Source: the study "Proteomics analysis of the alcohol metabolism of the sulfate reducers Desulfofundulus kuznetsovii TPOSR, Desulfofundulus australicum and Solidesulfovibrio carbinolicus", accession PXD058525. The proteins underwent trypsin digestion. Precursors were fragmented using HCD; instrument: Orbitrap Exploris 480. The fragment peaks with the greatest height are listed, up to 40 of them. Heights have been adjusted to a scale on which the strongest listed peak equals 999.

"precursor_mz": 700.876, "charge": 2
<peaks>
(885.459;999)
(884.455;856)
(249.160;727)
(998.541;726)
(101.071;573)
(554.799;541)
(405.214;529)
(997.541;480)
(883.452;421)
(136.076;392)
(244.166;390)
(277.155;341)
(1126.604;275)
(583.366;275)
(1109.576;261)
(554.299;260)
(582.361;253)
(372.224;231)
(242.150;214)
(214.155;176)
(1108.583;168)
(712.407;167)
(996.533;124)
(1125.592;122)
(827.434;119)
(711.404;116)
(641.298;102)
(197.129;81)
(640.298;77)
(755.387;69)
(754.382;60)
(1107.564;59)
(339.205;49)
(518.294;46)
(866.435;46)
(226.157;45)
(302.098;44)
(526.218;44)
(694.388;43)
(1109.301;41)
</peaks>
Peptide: YLQIGDEPIGAPK
Posterior probability: 0.99
Close rivals: -
Modified residues: none; Formula: C64H101N15O20; Theoretical neutral mass: 1399.7347 Da; Bond coverage: 7 of 12; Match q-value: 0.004; Specificity: one end was not made by the enzyme; Order not fixed by the main ion series: Y1-L2, G5-D6, P8-I9, G10-A11, P12-K13
Peak annotations:
a2+	249.160
immonium Q	101.071
b3+	405.214
y9+	883.452
immonium Y	136.076
y2+	244.166
b2+	277.155
y6+	582.361
y4+	372.224
int IGA	242.150
y10+	996.533
y7+	711.404
y11-NH3+	1107.564
int PIGA	339.205
b4+	518.294
y2-H2O+	226.157
int GDE	302.098